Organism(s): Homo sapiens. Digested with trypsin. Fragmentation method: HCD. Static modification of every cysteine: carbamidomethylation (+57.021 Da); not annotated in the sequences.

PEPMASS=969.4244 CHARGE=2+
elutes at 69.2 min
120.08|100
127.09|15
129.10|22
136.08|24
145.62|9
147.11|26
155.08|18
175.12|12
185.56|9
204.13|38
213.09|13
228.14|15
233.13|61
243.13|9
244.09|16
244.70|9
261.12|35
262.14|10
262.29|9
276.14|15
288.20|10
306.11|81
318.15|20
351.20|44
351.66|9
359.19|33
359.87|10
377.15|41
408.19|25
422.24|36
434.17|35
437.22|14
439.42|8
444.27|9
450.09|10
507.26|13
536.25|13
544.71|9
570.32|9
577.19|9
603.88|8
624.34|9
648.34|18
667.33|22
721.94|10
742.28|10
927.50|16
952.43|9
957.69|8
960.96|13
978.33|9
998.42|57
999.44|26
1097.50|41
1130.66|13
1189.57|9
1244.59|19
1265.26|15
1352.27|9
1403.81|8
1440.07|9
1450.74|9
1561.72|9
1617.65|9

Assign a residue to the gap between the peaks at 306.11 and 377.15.
Between the peaks lies a gap of 71.04, matching alanine (A), for which the residue mass is 71.04.

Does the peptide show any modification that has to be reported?
Yes, the peptide bears carbamylation on the N-terminus.

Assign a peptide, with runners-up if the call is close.
[Carbamyl]-DFAGPYFVSEDNMAFGK
How sure: high, 99%

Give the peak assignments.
[(120.08, "Imm-F"), (127.09, "internal GP-CO"), (129.10, "y1-H2O"), (136.08, "Imm-Y"), (147.11, "y1"), (155.08, "internal GP"), (204.13, "y2"), (233.13, "internal PY-CO"), (261.12, "internal PY"), (276.14, "internal FAG"), (306.11, "b2"), (318.15, "internal GPY"), (351.20, "y3"), (377.15, "b3"), (408.19, "internal PYF"), (422.24, "y4"), (434.17, "b4"), (507.26, "internal PYFV"), (536.25, "y5-NH3"), (667.33, "y6"), (998.42, "y9"), (1097.50, "y10"), (1561.72, "y14")]

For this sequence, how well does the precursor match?
Calculation gives m/z 969.4224, hence an error of +2.1 ppm.

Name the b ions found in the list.
b2, b3 and b4.